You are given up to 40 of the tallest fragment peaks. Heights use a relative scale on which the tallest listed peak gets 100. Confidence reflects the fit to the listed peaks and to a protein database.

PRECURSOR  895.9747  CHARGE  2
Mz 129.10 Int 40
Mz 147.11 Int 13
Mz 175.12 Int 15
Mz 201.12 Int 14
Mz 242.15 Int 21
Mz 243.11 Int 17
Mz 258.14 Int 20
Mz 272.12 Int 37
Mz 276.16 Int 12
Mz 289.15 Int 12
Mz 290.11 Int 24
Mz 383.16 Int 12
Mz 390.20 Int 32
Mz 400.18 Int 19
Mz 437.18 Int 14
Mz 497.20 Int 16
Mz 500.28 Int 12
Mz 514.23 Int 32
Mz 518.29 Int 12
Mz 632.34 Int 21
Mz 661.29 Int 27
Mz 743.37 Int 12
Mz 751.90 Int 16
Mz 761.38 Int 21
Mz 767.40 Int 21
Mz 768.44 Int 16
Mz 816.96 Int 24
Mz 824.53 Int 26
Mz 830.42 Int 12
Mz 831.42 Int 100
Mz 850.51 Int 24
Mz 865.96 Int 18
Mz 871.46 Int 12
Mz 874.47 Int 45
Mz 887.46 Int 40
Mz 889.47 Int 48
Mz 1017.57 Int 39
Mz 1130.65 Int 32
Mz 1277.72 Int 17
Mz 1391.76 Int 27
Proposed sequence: (+43.01)-DLQNFLKKENKNEK
Confidence: confident
Mods: carbamylation on the N-terminus
Monoisotopic mass: 1789.9323 Da
Bond coverage: 13 of 13
From protein: Protein S100-A9 (S100A9, P06702)
Position in protein: 44-57
Neutral mass: 1789.935 Da
Stretches of unproven order: none
Peak identities: 147.11 -> y1 | 276.16 -> y2 | 390.20 -> y3 | 518.29 -> y4 | 632.34 -> y5 | 761.38 -> y6 | 889.47 -> y7 | 1017.57 -> y8 | 1130.65 -> y9 | 1277.72 -> y10 | 1391.76 -> y11 | 816.96 -> y13 2+ | 272.12 -> b2 | 400.18 -> b3 | 514.23 -> b4 | 661.29 -> b5 | 129.10 -> y1-H2O | 258.14 -> y2-H2O | 500.28 -> y4-H2O | 743.37 -> y6-H2O | 871.46 -> y7-H2O | 751.90 -> y12-NH3 2+ | 383.16 -> b3-NH3 | 497.20 -> b4-NH3 | 887.46 -> prec-NH3 2+ | 242.15 -> int LQ | 243.11 -> int QN

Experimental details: Sample source (organism): Homo sapiens. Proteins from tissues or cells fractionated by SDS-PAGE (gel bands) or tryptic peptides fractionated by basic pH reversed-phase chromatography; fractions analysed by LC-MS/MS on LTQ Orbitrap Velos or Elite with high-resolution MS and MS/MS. Digested with trypsin. Which fragmentation method? HCD.